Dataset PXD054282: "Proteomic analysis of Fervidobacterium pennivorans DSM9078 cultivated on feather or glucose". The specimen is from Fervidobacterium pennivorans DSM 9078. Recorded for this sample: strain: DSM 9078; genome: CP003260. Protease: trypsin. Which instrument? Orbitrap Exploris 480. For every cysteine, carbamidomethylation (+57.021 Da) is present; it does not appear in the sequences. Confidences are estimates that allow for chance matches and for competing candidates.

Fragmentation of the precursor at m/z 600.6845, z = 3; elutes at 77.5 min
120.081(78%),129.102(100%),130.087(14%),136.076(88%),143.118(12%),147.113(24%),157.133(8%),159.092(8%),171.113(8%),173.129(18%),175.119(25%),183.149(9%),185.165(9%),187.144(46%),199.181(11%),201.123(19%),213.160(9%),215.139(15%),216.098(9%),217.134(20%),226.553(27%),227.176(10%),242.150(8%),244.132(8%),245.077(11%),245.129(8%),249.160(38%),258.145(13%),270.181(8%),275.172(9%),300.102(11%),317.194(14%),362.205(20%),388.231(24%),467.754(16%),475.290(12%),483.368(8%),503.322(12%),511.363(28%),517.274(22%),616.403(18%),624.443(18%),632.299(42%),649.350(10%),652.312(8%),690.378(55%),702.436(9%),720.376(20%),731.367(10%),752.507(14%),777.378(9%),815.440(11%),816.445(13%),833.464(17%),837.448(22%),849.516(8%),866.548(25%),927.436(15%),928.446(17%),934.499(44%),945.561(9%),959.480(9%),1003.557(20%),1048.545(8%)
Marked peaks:
- 120.081: Imm-F
- 129.102: y1-H2O
- 130.087: y1-NH3
- 147.113: y1
- 201.123: y2-NH3
- 216.098: internal SGA
- 258.145: y3-NH3
- 270.181: internal GLV
- 275.172: y3
- 362.205: y4
- 467.754: y9^2
- 475.290: y5
- 483.368: a5
- 511.363: b5
- 624.443: b6
- 690.378: y7
- 752.507: b7
- 837.448: y8
- 849.516: b8-NH3
- 866.548: b8
- 934.499: y9
- 1048.545: y10
Proposed sequence: KIGLVLQNPFSQISGAK
Assignment confidence: very high
PTMs: none
Formula: C82H138N22O23
Theoretical neutral mass: 1799.0305 Da
Precursor mass error: +0.6 ppm
Bond coverage: 10 of 16
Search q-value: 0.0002
Measured neutral mass: 1799.032 Da
Residues whose order the peaks leave open: K1-V5, S11-Q12, G15-A16